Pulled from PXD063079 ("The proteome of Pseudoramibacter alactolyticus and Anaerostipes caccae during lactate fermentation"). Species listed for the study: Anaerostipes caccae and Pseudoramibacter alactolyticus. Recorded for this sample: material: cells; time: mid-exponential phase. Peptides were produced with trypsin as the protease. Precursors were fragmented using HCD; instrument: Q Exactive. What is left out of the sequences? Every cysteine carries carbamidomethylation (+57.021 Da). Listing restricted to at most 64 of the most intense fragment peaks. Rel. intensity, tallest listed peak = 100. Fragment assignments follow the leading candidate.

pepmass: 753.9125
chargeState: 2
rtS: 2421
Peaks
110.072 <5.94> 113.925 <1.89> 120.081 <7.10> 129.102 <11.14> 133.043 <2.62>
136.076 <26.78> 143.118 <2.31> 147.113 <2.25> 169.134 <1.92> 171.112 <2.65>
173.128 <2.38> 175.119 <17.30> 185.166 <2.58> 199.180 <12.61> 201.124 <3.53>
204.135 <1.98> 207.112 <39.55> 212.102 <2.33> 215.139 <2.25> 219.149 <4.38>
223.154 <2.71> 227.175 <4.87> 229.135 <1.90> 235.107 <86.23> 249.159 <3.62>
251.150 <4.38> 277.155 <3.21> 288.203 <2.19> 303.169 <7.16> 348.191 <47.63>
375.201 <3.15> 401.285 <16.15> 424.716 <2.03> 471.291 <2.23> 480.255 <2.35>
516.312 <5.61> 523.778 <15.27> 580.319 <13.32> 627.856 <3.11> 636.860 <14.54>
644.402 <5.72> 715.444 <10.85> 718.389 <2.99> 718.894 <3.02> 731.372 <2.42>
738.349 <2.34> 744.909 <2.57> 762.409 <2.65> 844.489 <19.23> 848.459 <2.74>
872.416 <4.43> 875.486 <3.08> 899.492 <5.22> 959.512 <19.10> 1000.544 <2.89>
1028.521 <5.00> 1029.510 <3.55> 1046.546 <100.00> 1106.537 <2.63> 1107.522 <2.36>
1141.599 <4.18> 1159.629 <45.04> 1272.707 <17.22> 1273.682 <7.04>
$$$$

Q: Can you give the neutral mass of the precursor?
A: 1505.810 Da, found by subtracting 1.00728 from the m/z and multiplying the difference by 2.

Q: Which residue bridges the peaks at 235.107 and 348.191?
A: For a gap of 113.084, the match is leucine or isoleucine (L/I), with residue mass 113.084.

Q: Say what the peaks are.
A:
175.119,y1 +R
288.203,y2 +L
401.285,y3 +L
516.312,y4 +D
644.402,y5 +K
715.444,y6 +A
844.489,y7 +E
959.512,y8 +D
480.255,y8 2+
1046.546,y9 +S
523.778,y9 2+
1159.629,y10 +I
580.319,y10 2+
1272.707,y11 +L
636.860,y11 2+
718.389,y12 2+ +Y
235.107,b2 +AY
348.191,b3 +L
1106.537,b10
1029.510,y9-NH3
627.856,y11-H2O 2+
207.112,a2
744.909,precursor-H2O 2+
173.128,int(IS-CO)
199.180,int(LI-CO)
201.124,int(IS)
227.175,int(LI)
249.159,int(YL-CO)
277.155,int(YL)
136.076,Imm-Y
718.894,y12 2+ 13C

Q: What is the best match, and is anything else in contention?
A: AYLISDEAKDLLR [0.99]

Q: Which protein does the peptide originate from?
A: Acyl-CoA dehydrogenase, C-terminal domain protein (HMP0721_1528, E6MHP3, Pseudoramibacter alactolyticus), residues 2 to 14.

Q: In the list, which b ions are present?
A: b2, b3 and b10.

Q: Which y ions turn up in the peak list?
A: y1, y2, y3, y4, y5, y6, y7, y8, y9, y10, y11 and y12.